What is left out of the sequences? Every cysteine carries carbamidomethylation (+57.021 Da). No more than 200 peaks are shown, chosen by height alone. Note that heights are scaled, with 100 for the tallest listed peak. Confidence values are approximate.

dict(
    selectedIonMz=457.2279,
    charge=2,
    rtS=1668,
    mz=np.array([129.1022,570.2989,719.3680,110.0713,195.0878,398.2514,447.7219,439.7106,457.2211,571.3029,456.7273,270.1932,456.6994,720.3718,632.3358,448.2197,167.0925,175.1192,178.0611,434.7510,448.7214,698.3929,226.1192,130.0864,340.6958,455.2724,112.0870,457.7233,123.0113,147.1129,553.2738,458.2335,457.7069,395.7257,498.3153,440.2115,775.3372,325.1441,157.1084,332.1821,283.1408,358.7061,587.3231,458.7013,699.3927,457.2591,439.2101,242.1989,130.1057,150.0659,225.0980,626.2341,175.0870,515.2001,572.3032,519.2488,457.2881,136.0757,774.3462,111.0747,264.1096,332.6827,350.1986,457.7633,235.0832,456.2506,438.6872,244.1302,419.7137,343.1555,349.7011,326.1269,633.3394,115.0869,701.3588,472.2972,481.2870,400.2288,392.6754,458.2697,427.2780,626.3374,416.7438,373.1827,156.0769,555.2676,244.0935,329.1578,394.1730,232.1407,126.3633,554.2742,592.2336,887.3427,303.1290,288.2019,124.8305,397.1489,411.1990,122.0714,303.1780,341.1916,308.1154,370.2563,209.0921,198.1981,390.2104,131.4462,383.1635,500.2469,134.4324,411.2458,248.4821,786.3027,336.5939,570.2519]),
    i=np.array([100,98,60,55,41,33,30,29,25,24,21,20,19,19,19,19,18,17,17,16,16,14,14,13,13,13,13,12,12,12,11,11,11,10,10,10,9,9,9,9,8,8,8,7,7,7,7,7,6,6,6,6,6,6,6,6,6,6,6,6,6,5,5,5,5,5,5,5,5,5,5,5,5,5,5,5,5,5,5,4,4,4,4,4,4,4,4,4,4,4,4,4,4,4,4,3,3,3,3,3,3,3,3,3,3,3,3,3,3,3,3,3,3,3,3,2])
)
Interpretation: GHSLENTR 0.98
Modifications: none; Formula: C36H60N14O14; Calculated mass: 912.4413 Da; Mass error: -0.1 ppm; Cleavages seen: 5 of 7; Observed mass: 912.441 Da; Order taken from the database: G1-H2, N6-T7
Fragment assignments: 110.0713 (imm H), 111.0747 (imm H+i), 112.0870 (imm R-NH3), 157.1084 (y1-H2O), 167.0925 (a2), 175.1192 (y1), 195.0878 (b2), 264.1096 (b3-H2O), 373.1827 (y3-NH3), 390.2104 (y3), 419.7137 (y7-H2O²⁺), 519.2488 (y4), 632.3358 (y5), 633.3394 (y5+i), 701.3588 (y6-H2O), 719.3680 (y6), 720.3718 (y6+i)

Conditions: Proteins were digested with trypsin. The instrument in this experiment was Orbitrap Exploris 480; ions were fragmented by HCD.